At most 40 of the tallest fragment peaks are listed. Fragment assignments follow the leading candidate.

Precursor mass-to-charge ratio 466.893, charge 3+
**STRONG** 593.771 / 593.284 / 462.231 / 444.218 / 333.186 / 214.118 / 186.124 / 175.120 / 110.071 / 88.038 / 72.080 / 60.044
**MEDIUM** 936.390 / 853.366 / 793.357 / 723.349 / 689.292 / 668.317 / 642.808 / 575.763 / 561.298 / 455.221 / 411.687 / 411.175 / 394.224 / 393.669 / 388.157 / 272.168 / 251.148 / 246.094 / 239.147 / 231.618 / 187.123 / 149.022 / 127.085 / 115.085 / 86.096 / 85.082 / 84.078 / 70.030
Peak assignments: [(60.044, "imm(S)"), (72.080, "imm(V)"), (86.096, "imm(L/I)"), (88.038, "imm(D)"), (110.071, "imm(H)"), (175.120, "y1"), (186.124, "a2"), (214.118, "b2"), (231.618, "y4 2+"), (251.148, "IH internal"), (333.186, "y3"), (411.175, "b8-NH3 2+"), (444.218, "y4-H2O"), (462.231, "y4"), (561.298, "y5"), (593.284, "y11 2+"), (642.808, "y12 2+"), (723.349, "b7")]
Top candidate: NVIHGSDS[+27.9949]VESAR, 75%; else NVIHGS[+27.9949]DSVESAR, 15%
The site of the modification is ambiguous.
Protein match: Nucleoside diphosphate kinase (L484_001634, W9SL33); Position in protein: 112-124; Neutral mass: 1397.657 Da

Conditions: Sample organism: Morus alba. Recorded for this sample: material: suspension culture cells; extract: total protein, phenol extraction, tryptic digest. enzyme=trypsin. Spectra from 6550 iFunnel Q-TOF LC/MS, fragmentation method CID.